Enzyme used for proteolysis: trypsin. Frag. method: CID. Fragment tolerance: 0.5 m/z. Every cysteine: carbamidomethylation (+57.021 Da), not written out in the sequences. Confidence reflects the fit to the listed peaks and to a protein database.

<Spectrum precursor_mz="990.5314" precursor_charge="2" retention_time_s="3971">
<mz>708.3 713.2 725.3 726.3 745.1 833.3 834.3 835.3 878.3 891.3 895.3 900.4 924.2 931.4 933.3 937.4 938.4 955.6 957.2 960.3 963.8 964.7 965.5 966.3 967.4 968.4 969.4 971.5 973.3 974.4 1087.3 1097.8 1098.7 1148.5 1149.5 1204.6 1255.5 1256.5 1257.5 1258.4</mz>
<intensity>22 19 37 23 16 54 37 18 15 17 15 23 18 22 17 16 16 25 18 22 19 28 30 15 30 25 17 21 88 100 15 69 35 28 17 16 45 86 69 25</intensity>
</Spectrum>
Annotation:
m/z 833.3: y7
m/z 1255.5: y11
m/z 725.3: b7
m/z 834.3: y7 isotope
m/z 708.3: b7-NH3
m/z 1204.6: b12
Top candidate: GQVQQAIPLLVGCPACLR
Est. probability: 60%